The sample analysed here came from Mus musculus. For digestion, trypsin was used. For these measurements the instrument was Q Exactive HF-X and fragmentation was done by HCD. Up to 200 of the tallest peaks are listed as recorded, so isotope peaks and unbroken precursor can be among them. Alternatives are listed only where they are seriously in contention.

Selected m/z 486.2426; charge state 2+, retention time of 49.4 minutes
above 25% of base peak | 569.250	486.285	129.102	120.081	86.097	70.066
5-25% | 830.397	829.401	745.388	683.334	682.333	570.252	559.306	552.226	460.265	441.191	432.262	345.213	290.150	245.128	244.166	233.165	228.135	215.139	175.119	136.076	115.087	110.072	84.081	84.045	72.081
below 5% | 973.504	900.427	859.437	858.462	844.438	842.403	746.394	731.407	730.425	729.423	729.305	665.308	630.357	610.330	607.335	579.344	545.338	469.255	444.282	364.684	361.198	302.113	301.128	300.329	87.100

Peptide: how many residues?
8 residues.

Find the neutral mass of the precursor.
Multiplying (m/z − 1.00728) by 2 gives a neutral mass of 970.471 Da.

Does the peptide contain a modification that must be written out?
Modifications to report: none.

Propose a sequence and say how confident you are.
AAFLQYCR
Reliability: 99%

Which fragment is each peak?
immonium Q-NH3 = 84.045; immonium L/I = 86.097; immonium L/I isotope = 87.100; a2 = 115.087; immonium F = 120.081; immonium Y = 136.076; y1 = 175.119; b3 = 290.150; y3 = 441.191; y4-NH3 = 552.226; y4 = 569.250; y4 isotope = 570.252; y5-NH3 = 665.308; y5 = 682.333; y5 isotope = 683.334; y6 = 829.401; y6 isotope = 830.397
Probably mixed in: LNWDVTPK (2+, m/z 486.76): b2 = 228.135; y2 = 244.166; y3 = 345.213; y4 = 444.282; y5 = 559.306; y6 = 745.388